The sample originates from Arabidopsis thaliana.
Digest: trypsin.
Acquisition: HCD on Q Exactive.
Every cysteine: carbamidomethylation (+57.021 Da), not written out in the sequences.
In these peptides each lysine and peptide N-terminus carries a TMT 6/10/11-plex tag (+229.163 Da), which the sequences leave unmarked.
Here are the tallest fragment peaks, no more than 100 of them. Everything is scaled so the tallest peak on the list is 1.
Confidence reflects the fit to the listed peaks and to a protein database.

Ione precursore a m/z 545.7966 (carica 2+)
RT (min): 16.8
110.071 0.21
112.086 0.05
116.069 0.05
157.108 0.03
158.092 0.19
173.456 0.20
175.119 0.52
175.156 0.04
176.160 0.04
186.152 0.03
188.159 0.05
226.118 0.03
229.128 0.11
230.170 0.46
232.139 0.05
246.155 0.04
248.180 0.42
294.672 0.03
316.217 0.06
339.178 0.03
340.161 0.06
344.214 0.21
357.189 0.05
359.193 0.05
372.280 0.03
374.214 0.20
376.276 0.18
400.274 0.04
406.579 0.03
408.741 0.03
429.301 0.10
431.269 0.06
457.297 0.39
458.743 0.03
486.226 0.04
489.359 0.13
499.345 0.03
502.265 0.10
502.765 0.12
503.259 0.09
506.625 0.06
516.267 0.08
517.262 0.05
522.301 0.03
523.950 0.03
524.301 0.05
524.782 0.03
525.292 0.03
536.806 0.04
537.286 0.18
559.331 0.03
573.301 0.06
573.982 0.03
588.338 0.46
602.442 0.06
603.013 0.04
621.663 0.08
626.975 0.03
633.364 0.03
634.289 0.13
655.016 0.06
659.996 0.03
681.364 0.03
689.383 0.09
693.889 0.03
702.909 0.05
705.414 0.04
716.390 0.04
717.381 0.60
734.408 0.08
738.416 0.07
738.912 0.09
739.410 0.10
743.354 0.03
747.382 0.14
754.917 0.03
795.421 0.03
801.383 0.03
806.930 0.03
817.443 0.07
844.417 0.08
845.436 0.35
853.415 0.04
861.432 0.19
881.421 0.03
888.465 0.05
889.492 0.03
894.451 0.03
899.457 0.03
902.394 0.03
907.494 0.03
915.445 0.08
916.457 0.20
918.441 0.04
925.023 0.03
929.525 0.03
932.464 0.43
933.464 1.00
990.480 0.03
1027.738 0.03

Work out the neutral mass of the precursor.
The value is 1089.579 Da, the product of (m/z − 1.00728) and 2.

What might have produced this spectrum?
NLMEQAR - near certain

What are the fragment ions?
{"R-NH3 immonium": 112.086, "y1-H2O": 157.108, "y1-NH3": 158.092, "y1": 175.119, "y2-NH3": 229.128, "intact tag": 230.170, "y2": 246.155, "a1": 316.217, "b1": 344.214, "y3-NH3": 357.189, "y3": 374.214, "a2": 429.301, "b2": 457.297, "y4-NH3": 486.226, "y4": 503.259, "p-NH3++": 537.286, "b3": 588.338, "y5": 634.289, "a4": 689.383, "b4": 717.381, "y6": 747.382, "a5": 817.443, "b5": 845.436, "b6-NH3": 899.457}

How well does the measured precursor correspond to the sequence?
Expected m/z 545.7975; deviation -1.6 ppm.

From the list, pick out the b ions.
b1, b2, b3, b4 and b5.

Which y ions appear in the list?
y1, y2, y3, y4, y5 and y6.